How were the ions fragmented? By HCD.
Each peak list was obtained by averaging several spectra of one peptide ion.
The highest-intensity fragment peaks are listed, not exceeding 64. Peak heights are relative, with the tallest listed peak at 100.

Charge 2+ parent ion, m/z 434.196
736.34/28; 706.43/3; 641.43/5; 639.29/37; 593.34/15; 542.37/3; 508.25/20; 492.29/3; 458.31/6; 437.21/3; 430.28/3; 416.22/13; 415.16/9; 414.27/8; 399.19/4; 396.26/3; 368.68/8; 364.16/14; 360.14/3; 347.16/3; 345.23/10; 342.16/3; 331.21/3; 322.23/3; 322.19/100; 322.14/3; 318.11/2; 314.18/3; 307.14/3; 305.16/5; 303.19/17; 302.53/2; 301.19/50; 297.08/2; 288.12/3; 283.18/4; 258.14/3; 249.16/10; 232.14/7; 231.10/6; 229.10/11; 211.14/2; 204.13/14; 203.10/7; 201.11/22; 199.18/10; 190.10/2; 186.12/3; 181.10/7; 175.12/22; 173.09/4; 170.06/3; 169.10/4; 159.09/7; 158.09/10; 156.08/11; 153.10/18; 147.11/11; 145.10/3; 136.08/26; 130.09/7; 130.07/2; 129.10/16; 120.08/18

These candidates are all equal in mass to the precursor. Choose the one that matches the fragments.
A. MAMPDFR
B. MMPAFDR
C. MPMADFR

Choose C, MPMADFR. Number of matched b and y ions: 5 for A, 6 for B and 9 for C.

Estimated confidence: near certain, 99%
What each peak is:
y2	322.19
y5	639.29
y6	736.34
y1	175.12
a2	201.11
y4	508.25
imm F	120.08
b2	229.10
y1-NH3	158.09
int PMAD	415.16
y6++	368.68
y2-NH3	305.16
y3	437.21
b3	360.14
int MAD	318.11